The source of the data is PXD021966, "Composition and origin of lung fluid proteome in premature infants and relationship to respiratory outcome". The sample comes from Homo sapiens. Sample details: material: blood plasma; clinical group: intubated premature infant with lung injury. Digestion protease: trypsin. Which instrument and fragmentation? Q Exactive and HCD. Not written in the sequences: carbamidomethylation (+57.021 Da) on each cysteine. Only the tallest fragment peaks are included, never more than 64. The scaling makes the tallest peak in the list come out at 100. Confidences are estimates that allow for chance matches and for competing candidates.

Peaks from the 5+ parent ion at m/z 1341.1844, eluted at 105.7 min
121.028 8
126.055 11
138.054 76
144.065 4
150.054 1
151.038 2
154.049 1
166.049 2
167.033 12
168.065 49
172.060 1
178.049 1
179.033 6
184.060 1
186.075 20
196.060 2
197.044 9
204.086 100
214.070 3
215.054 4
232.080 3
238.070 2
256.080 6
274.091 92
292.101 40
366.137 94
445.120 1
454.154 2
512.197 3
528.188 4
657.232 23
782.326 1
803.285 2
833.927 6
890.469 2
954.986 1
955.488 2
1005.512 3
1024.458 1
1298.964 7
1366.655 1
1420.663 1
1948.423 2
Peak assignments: none
Possible sequences: no reliable match
Neutral mass: 6700.886 Da